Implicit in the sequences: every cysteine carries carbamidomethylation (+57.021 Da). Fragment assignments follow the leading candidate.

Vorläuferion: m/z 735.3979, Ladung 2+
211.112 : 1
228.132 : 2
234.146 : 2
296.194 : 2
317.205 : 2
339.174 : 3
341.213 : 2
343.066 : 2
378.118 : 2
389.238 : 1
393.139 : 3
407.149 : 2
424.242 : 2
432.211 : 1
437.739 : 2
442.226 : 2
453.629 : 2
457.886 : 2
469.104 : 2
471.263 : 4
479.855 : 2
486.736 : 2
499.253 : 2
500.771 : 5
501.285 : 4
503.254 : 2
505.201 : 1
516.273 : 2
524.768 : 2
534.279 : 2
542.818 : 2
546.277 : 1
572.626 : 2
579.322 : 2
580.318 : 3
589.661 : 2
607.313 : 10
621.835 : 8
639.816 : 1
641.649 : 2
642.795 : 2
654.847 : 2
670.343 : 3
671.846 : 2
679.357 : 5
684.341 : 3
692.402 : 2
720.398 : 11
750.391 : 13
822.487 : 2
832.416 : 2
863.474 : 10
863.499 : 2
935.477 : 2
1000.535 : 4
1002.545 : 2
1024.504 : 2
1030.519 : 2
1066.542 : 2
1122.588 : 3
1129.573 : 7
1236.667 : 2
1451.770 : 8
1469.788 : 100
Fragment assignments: y2 at 234.146; y7 at 679.357; y8 at 750.391; y9 at 863.474; y10 at 1000.535; y10++ at 500.771; y11 at 1129.573; y12++ at 621.835; b2 at 228.132; b3 at 341.213; b5 at 607.313; b6 at 720.398; b10 at 1066.542; y13-NH3++ at 670.343; b8-H2O++ at 437.739; b10-H2O++ at 524.768; a5 at 579.322; a6 at 692.402; precursor at 1469.788
Best candidate: LNLEHIATSSAVSK, 99%
PTMs: none
Theoretical neutral mass: 1468.7886 Da
Precursor error: -5.0 ppm
Intensity explained: 67%
Cleavages seen: 8 of 13
Protein: Vacuolar protein sorting-associated protein 35 (VPS35, Q2HJG5)
Precursor neutral mass: 1468.781 Da

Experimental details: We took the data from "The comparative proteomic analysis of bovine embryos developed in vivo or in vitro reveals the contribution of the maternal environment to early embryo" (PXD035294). The sample was sourced from Bos taurus. The study compares the proteome of bovine embryos developed in vivo (recovered from superovulated, inseminated donors) with embryos produced in vitro, to assess the maternal contribution to early development. Pools of 4 grade-1 embryos at five stages (4-6 cell, 8-12 cell, morula, compact morula, blastocyst) were analysed by label-free quantitative nanoLC-MS/MS, with 3-4 pools per origin and stage. The digestion used trypsin. Measurements were performed with timsTOF as the instrument.